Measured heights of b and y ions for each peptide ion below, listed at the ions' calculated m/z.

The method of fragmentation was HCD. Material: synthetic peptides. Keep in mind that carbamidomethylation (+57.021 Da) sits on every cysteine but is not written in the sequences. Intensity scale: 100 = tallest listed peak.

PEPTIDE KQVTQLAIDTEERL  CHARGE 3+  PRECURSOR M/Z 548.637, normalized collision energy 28
{762.363, 100} (y6+)
{769.457, 71} (b7+)
{585.336, 55} (b5+)
{875.447, 53} (y7+)
{698.420, 51} (b6+)
{132.102, 44} (y1+)
{647.336, 43} (y5+)
{349.713, 24} (b6++)
{385.232, 24} (b7++)
{546.288, 19} (y4+)
{417.246, 17} (y3+)
{946.484, 12} (y8+)
{438.227, 9} (y7++)
{293.171, 7} (b5++)
{882.541, 6} (b8+)
{288.203, 5} (y2+)
{356.229, 5} (b3+)
{324.172, 4} (y5++)
{381.685, 3} (y6++)
{457.277, 3} (b4+)
{997.568, 3} (b9+)
{441.774, 2} (b8++)
{473.746, 2} (y8++)
{549.811, 2} (b10++)
{758.404, 2} (y13++)
{1059.568, 2} (y9+)

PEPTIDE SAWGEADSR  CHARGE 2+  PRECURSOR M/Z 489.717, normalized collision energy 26
{634.279, 100} (y6+)
{402.177, 62} (b4+)
{820.358, 39} (y7+)
{410.683, 37} (y7++)
{262.151, 28} (y2+)
{577.258, 18} (y5+)
{448.215, 17} (y4+)
{159.076, 12} (b2+)
{345.156, 6} (b3+)
{377.178, 6} (y3+)
{531.220, 2} (b5+)
{175.119, 1} (y1+)

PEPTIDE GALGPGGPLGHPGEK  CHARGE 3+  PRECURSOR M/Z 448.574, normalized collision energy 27
{523.275, 100} (y11++)
{551.786, 97} (y12++)
{430.230, 35} (y4+)
{474.749, 16} (y10++)
{446.238, 13} (y9++)
{624.310, 13} (y6+)
{834.447, 13} (y8+)
{242.150, 12} (b3+)
{608.328, 12} (y13++)
{948.490, 12} (y10+)
{299.171, 11} (b4+)
{417.727, 10} (y8++)
{129.066, 8} (b2+)
{891.468, 6} (y9+)
{147.113, 4} (y1+)
{567.289, 3} (y5+)
{737.394, 3} (y7+)
{333.177, 2} (y3+)
{276.155, 1} (y2+)

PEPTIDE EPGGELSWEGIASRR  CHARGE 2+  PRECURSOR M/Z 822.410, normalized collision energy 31
{757.889, 100} (y14++)
{709.363, 17} (y13++)
{175.119, 12} (y1+)
{659.395, 10} (y6+)
{587.820, 8} (y10++)
{788.437, 5} (y7+)
{1061.549, 2} (y9+)
{227.103, 1} (b2+)
{531.278, 1} (y9++)
{680.852, 1} (y12++)

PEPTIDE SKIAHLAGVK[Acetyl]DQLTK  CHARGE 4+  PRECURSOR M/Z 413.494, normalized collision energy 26
{439.266, 100} (b9++)
{604.330, 84} (y5+)
{248.160, 63} (y2+)
{389.732, 61} (b8++)
{147.113, 41} (y1+)
{361.245, 39} (y3+)
{778.457, 34} (b8+)
{524.319, 30} (b10++)
{581.833, 29} (b11++)
{489.303, 26} (y4+)
{537.314, 25} (b5+)
{216.134, 22} (b2+)
{388.224, 18} (b11+++)
{877.525, 16} (b9+)
{387.721, 15} (y6++)
{721.436, 15} (b7+)
{645.862, 14} (b12++)
{774.436, 11} (y6+)
{650.398, 10} (b6+)
{325.703, 9} (b6++)
{269.161, 7} (b5++)
{349.882, 5} (b10+++)
{329.218, 4} (b3+)
{400.255, 3} (b4+)

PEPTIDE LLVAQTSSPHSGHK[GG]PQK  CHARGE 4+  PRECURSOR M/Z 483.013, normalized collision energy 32
{702.853, 100} (y12++)
{227.175, 64} (b2+)
{802.400, 59} (y14++)
{565.297, 58} (y9++)
{372.224, 52} (y3+)
{652.329, 42} (y11++)
{766.882, 22} (y13++)
{608.813, 20} (y10++)
{895.474, 19} (y7+)
{516.770, 17} (y8++)
{614.362, 15} (y4+)
{808.442, 10} (y6+)
{1129.586, 10} (y9+)
{147.113, 9} (y1+)
{448.241, 7} (y7++)
{326.244, 6} (b3+)
{251.145, 5} (y5+++)
{377.200, 5} (y9+++)
{1032.533, 5} (y8+)
{751.421, 4} (y5+)
{275.171, 3} (y2+)
{376.214, 2} (y5++)
{397.281, 2} (b4+)
{1216.618, 2} (y10+)

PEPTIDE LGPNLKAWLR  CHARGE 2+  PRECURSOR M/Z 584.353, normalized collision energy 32
{499.301, 100} (y8++)
{527.811, 98} (y9++)
{673.414, 39} (y5+)
{545.319, 33} (y4+)
{786.498, 18} (y6+)
{175.119, 14} (y1+)
{900.541, 12} (y7+)
{474.282, 10} (y3+)
{382.208, 8} (b4+)
{450.774, 6} (y7++)
{997.594, 6} (y8+)
{171.113, 4} (b2+)
{288.203, 4} (y2+)
{495.293, 4} (b5+)
{1054.616, 4} (y9+)
{993.588, 2} (b9+)

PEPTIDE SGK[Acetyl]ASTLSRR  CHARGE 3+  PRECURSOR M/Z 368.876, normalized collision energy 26
{395.730, 100} (y7++)
{509.294, 60} (y9++)
{480.783, 44} (y8++)
{360.212, 22} (y6++)
{315.166, 13} (b3+)
{145.061, 8} (b2+)
{175.119, 5} (y1+)
{316.696, 3} (y5++)
{418.252, 1} (y3+)
{719.416, 1} (y6+)

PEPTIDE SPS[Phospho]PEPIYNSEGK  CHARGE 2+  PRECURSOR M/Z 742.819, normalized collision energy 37
{907.452, 100} (y8+)
{697.315, 50} (y6+)
{185.092, 39} (b2+)
{204.134, 31} (y2+)
{534.252, 21} (y5+)
{420.209, 18} (y4+)
{454.230, 18} (y8++)
{147.113, 16} (y1+)
{1133.547, 13} (y10+)
{810.399, 11} (y7+)
{578.186, 8} (b5+)
{333.177, 7} (y3+)
{352.090, 7} (b3+)
{1036.495, 5} (y9+)

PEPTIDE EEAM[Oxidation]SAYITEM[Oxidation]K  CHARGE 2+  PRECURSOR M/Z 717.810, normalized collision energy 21
{524.238, 100} (y4+)
{800.386, 83} (y6+)
{958.455, 72} (y8+)
{588.767, 60} (y10++)
{637.323, 59} (y5+)
{871.423, 31} (y7+)
{1176.527, 22} (y10+)
{1105.490, 21} (y9+)
{294.148, 20} (y2+)
{423.191, 19} (y3+)
{553.249, 19} (y9++)
{259.092, 17} (b2+)
{911.382, 15} (b8+)
{477.165, 14} (b4+)
{635.234, 13} (b6+)
{798.297, 12} (b7+)
{147.113, 9} (y1+)
{330.130, 9} (b3+)
{564.197, 4} (b5+)
{653.289, 4} (y11++)
{1012.429, 4} (b9+)
{1288.507, 3} (b11+)
{1141.472, 1} (b10+)

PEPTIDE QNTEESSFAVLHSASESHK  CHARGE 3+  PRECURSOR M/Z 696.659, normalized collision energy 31
{882.406, 100} (y8+)
{745.348, 99} (y7+)
{743.868, 94} (y14++)
{808.389, 91} (y15++)
{995.490, 83} (y9+)
{147.113, 75} (y1+)
{923.434, 64} (y17++)
{583.302, 45} (y11++)
{587.278, 44} (y5+)
{441.707, 43} (y8++)
{700.352, 40} (y13++)
{243.109, 24} (b2+)
{872.910, 21} (y16++)
{656.836, 18} (y12++)
{658.315, 16} (y6+)
{1094.559, 16} (y10+)
{371.204, 15} (y3+)
{547.783, 15} (y10++)
{1165.596, 15} (y11+)
{284.172, 14} (y2+)

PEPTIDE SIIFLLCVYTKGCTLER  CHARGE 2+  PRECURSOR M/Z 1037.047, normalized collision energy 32
{1386.650, 100} (y11+)
{1127.551, 94} (y9+)
{314.207, 65} (b3+)
{1499.734, 62} (y12+)
{201.123, 57} (b2+)
{461.276, 57} (b4+)
{175.119, 52} (y1+)
{1226.620, 45} (y10+)
{735.345, 44} (y6+)
{964.488, 36} (y8+)
{750.371, 35} (y12++)
{863.440, 27} (y7+)
{880.447, 27} (y14++)
{1759.887, 23} (y14+)
{806.913, 21} (y13++)
{1612.819, 20} (y13+)
{574.360, 19} (b5+)
{518.293, 12} (y4+)
{693.829, 11} (y11++)
{936.989, 10} (y15++)
{304.162, 9} (y2+)

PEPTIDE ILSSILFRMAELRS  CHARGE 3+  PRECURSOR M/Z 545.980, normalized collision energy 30
{705.382, 100} (y12++)
{761.924, 25} (y13++)
{661.866, 11} (y11++)
{227.175, 9} (b2+)
{375.235, 5} (y3+)
{561.808, 4} (y9++)
{618.350, 3} (y10++)
{505.266, 2} (y8++)

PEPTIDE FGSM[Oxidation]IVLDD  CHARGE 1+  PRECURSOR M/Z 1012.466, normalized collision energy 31
{439.165, 100} (b4+)
{552.249, 68} (b5+)
{651.317, 53} (b6+)
{292.129, 22} (b3+)
{764.401, 11} (b7+)